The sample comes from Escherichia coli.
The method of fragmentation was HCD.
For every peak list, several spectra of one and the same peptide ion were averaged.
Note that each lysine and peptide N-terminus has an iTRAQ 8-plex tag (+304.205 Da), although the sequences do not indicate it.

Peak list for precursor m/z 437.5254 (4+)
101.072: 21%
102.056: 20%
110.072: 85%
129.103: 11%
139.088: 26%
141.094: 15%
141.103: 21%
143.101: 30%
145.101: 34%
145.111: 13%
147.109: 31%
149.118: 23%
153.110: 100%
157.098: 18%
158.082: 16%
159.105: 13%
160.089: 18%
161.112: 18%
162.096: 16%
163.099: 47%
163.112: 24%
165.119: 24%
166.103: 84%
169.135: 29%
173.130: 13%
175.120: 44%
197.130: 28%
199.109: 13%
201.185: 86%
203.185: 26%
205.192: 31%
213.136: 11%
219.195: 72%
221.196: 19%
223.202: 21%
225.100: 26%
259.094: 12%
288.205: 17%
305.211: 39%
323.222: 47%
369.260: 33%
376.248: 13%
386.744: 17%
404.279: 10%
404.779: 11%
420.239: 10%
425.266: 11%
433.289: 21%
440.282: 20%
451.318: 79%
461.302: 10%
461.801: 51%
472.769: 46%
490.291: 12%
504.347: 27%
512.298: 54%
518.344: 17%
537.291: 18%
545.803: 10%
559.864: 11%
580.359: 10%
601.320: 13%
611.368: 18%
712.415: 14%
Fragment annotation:
y1 175.120
y2 288.205
y3 425.266
y3^2+ 213.136
y4 512.298
y5 611.368
y6 712.415
b1^2+ 369.260
b2^2+ 404.779
b3^2+ 433.289
b4^2+ 461.801
b5^2+ 518.344
b6-H2O^2+ 559.864
imm. H 110.072
cleaved tag 305.211
Candidate peptides: {"KAGGLTVSHLR": 0.99}
Formula: C63[13C]14H135N23[15N]2O20 | Matched intensity: 25% | Species: Escherichia coli